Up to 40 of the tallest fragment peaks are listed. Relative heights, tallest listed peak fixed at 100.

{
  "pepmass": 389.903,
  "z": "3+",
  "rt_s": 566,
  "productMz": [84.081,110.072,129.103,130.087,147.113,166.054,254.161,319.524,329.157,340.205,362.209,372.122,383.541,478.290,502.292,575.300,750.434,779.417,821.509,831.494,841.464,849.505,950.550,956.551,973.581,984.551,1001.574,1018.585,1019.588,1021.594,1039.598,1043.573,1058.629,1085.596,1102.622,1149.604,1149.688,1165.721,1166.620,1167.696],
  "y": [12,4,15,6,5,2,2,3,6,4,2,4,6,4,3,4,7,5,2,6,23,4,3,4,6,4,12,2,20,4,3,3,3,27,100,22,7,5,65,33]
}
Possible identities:
#1 HRLQSKVTAK (high, 90%)
Mods: none
Chemical formula: C50H90N18O14
Calculated mass: 1166.6884 Da
Intensity explained: 23%
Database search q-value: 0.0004
Organism: Homo sapiens
Stretches of unproven order: H1-K6
Peaks accounted for:
- 147.113: y1
- 750.434: b6
- 849.505: b7
- 950.550: b8
- 1021.594: b9
- 129.103: y1-H2O
- 130.087: y1-NH3
- 831.494: b7-H2O
- 502.292: b9-H2O^2
- 821.509: a7
- 1167.696: p
- 84.081: imm. K-NH3
- 110.072: imm. H

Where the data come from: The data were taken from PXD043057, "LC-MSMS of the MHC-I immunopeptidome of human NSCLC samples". The specimen is from Homo sapiens. Sample preparation did not include digestion with a protease. MS/MS acquired on orbitrap.